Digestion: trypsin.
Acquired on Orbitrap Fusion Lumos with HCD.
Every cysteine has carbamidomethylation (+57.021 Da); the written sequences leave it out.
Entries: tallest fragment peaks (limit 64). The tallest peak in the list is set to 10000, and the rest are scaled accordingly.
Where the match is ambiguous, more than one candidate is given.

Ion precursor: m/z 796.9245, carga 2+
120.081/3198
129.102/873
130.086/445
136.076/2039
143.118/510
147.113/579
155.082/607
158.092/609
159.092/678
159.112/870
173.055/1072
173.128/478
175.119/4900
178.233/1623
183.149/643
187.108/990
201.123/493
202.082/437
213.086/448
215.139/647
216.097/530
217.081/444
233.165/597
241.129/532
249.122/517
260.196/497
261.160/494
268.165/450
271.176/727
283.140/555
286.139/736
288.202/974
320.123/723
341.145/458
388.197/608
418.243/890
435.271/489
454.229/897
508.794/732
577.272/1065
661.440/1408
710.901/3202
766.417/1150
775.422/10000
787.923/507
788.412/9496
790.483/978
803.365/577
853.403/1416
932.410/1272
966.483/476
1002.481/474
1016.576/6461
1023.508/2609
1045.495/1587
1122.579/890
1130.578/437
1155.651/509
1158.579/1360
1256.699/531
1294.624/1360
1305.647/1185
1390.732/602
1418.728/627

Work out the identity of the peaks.
- y1 +R, 175.119
- y2 +L, 288.202
- y3 +F, 435.271
- y5 +II, 661.440
- y6 +E, 790.483
- y8 +PE, 1016.576
- y8^2, 508.794
- y11^2 +FTR, 710.901
- b1 +[Carbamyl]-E, 173.055
- b2 +F, 320.123
- b4 +TR, 577.272
- b6 +PE, 803.365
- b7 +E, 932.410
- b8 +I, 1045.495
- b9 +I, 1158.579
- b10 +F, 1305.647
- b11 +L, 1418.728
- y1-NH3, 158.092
- y2-NH3, 271.176
- y3-NH3, 418.243
- y9-NH3, 1155.651
- y10-NH3, 1256.699
- a9, 1130.578
- a11, 1390.732
- precursor-H2O^2, 787.923
- precursor-NH3^2, 788.412
- internal IF-CO, 233.165
- internal FT, 249.122
- internal IF, 261.160
- imm F, 120.081

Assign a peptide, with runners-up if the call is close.
[Carbamyl]-EFTRPEEIIFLR, probability 0.85; or other, probability 0.15

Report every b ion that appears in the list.
b1, b2, b4, b6, b7, b8, b9, b10 and b11.

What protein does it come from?
Fibulin-1 (FBLN1, P23142), residues 608 to 619.

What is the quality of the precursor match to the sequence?
-0.9 ppm, based on a calculated m/z of 796.9252.

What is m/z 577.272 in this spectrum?
The peak at m/z 577.272 is assigned to b4, which represents the first 4 residues (EFTR), charge 1+.